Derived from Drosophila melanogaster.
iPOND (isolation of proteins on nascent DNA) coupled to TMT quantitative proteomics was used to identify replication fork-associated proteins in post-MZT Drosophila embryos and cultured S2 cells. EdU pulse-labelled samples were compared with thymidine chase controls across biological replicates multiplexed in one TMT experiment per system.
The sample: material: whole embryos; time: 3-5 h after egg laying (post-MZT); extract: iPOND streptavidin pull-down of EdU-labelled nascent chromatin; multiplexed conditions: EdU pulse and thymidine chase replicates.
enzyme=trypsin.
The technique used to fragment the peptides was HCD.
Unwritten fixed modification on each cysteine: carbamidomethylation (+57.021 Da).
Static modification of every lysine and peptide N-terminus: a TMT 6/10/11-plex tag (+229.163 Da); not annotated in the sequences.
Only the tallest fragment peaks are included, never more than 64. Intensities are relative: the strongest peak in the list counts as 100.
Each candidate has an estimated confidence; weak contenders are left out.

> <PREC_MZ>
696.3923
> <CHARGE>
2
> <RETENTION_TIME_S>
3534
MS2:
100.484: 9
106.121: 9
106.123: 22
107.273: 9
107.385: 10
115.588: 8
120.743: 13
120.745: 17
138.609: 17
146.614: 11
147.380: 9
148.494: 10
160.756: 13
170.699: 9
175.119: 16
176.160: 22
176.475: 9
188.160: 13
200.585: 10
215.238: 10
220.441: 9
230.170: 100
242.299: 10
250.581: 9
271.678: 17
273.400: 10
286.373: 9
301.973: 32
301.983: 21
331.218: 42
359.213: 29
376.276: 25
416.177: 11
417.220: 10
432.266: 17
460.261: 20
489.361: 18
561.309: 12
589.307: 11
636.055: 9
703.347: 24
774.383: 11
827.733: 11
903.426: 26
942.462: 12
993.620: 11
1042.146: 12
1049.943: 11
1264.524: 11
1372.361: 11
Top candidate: ETENAELK 0.99
Elemental formula: C54[13C]8H104N12[15N]2O21
Calculated monoisotopic mass: 1390.7710 Da
Mass error: -0.7 ppm
Share of listed intensity explained: 43%
Backbone bonds with an ion: 7 of 7
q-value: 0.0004
Protein match: E3 ubiquitin-protein ligase Bre1 (Bre1, Q9VRP9)
Organism: Drosophila melanogaster
Observed mass: 1390.770 Da
Peak annotations:
  230.170 intact tag
  331.218 a1
  359.213 b1
  903.426 b6
  376.276 y1
  703.347 b4
  460.261 b2
  489.361 y2
  432.266 a2
  561.309 a3
  416.177 internal TENA
  774.383 b5
  589.307 b3